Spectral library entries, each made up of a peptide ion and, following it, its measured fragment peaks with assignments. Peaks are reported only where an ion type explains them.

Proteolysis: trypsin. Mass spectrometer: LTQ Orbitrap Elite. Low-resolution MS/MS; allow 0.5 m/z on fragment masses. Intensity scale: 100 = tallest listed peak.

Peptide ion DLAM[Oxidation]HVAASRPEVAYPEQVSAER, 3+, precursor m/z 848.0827
300.19,2.8 b3
447.30,3.2 b4
458.22,5.1 y8^2+
462.20,4.3 y4
556.30,4.1 a5
584.25,9.2 b5
683.39,26.8 b6
684.35,13.4 b6 isotope
689.47,11.5 y6 or y12^2+
699.74,11.6 y19^3+
732.90,11.3 b14^2+
754.42,9.4 b7
772.46,13.5 y21^3+
814.41,23.1 b15^2+
894.95,14.8 y16^2+
915.47,49.9 y8
916.54,27.0 y8 isotope
930.52,100.0 y17^2+
980.02,35.3 y18^2+
1048.55,26.2 y19^2+
1078.56,10.4 y9
1158.05,10.1 y21^2+
1474.80,4.7 y13
Conf.: 99%

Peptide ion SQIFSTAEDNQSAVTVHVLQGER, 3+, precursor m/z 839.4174
329.19,10.8 b3
448.30,2.6 a4
476.27,7.7 b4
519.87,3.4 y9^2+
563.31,3.6 b5
602.36,5.0 y5
611.35,15.3 b11^2+
664.43,4.8 b6
701.55,4.1 y6
717.38,3.7 b7-H2O
767.77,29.4 y21^3+
769.44,12.1 y14^2+
821.42,9.8 y7-NH3
827.05,29.7 y15^2+
882.49,6.6 y16-H2O^2+
891.55,53.2 y16^2+
927.05,51.7 y17^2+
937.59,9.8 y8
977.55,30.7 y18^2+
1021.08,100.0 y19^2+
1085.61,11.9 y20-H2O^2+
1094.60,99.4 y20^2+
1142.18,7.0 y21-H2O^2+
1151.16,73.7 y21^2+
1208.72,1.6 y11
1221.67,21.6 b11
1222.67,4.1 b11 isotope
1295.82,5.3 y12
1296.74,5.1 y12 isotope
Conf.: 99%

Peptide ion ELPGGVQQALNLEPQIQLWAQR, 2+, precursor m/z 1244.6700
543.22,2.6 y4-NH3
560.20,6.8 y4
561.11,2.9 y4 isotope
673.39,4.1 y5
784.38,2.0 y6-NH3
801.45,10.9 y6
802.47,2.6 y6 isotope
862.46,7.2 b9-H2O
914.50,4.7 y7
915.64,1.2 y7 isotope
976.51,2.3 b10-NH3
993.54,5.9 b10
994.54,3.3 b10 isotope
1107.54,11.4 b11
1108.47,6.7 b11 isotope
1124.05,83.6 y20^2+
1139.61,100.0 y9
1140.62,53.7 y9 isotope
1202.68,21.2 b12-H2O
1220.68,10.9 b12
1268.63,33.2 y10
1269.64,18.7 y10 isotope
1331.82,2.4 b13-H2O
1332.59,14.8 b13-NH3
1333.60,9.3 b13-NH3 isotope
1349.65,20.3 b13
1350.63,11.8 b13 isotope
1381.80,12.4 y11
1382.73,5.6 y11 isotope
1495.78,23.5 y12
1496.76,17.2 y12 isotope
1608.80,2.4 y13
1679.89,4.5 y14
1680.72,3.6 y14 isotope
1687.94,6.4 b16
1688.98,5.6 b16 isotope
1807.99,2.3 y15
1808.81,2.3 y15 isotope
1929.07,1.7 b18
1935.91,2.5 y16
Conf.: 99%

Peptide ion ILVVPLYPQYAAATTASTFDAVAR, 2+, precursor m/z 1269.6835
416.12,3.2 y4
779.44,1.3 y7
798.46,8.7 b7
866.44,5.6 y8
870.97,7.6 y17^2+
937.47,2.3 y9
952.50,8.6 y18^2+
1038.49,9.1 y10
1039.48,3.5 y10 isotope
1048.55,3.1 y20-H2O^2+
1057.55,60.7 y20^2+
1107.12,9.5 y21^2+
1139.62,19.8 y11
1140.53,10.3 y11 isotope
1158.71,6.4 a10
1186.70,3.4 b10
1210.62,11.1 y12
1211.63,6.6 y12 isotope
1281.78,6.7 y13
1328.83,2.9 b12
1329.89,2.9 b12 isotope
1352.65,16.9 y14
1353.68,4.4 y14 isotope
1399.81,2.4 b13
1515.78,2.4 y15
1654.88,1.2 b16-H2O
1723.79,3.8 y17-NH3
1740.84,99.9 y17
1741.88,100.0 y17 isotope
1903.85,4.6 y18
Conf.: 99%